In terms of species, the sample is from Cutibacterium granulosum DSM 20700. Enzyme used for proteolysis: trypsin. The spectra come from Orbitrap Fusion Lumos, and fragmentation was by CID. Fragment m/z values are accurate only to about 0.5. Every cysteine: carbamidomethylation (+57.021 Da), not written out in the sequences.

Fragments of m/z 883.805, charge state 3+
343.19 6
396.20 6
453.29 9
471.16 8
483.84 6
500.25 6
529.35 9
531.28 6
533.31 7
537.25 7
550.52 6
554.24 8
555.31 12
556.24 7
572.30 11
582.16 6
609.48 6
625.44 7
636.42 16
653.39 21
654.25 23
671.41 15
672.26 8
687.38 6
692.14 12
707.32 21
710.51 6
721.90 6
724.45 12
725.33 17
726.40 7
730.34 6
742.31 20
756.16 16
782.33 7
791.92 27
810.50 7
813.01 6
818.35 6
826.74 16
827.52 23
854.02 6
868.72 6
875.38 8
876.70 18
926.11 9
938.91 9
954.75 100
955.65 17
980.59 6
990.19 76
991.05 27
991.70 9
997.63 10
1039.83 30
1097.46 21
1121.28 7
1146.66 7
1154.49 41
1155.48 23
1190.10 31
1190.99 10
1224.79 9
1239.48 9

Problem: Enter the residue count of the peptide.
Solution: 28 amino acid residues.

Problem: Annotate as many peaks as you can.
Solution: y5 (529.35) | y7 +AS (687.38) | y10(2+) +AAH (483.84) | y14(2+) (692.14) | y15(2+) +Q (756.16) | y16(2+) +A (791.92) | y18(2+) +VA (876.70) | y19(2+) +V (926.11) | y20(2+) +G (954.75) | y21(2+) +A (990.19) | y22(2+) +V (1039.83) | y23(2+) +D (1097.46) | y24(2+) +N (1154.49) | y25(2+) +A (1190.10) | y26(2+) +V (1239.48) | b4 (343.19) | b6 +ND (572.30) | b7 +V (671.41) | b8 +A (742.31) | b11 +GVV (997.63) | b6-H2O (554.24) | b6-NH3 (555.31) | b7-H2O (653.39) | b7-NH3 (654.25) | b8-H2O (724.45) | b8-NH3 (725.33) | b11-NH3 (980.59) | b14-H2O(2+) (625.44) | y26(3+) or y17(2+) (826.74) | b7 iso1 (672.26) | b8-NH3 iso1 (726.40)

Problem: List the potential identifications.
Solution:
1. ATVANDVAGVVAAQTSLDAAHASLAAVR (99%)

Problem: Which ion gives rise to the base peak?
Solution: m/z 954.75 corresponds to y20(2+), i.e. the last 20 residues (GVVAAQTSLDAAHASLAAVR), charge 2+.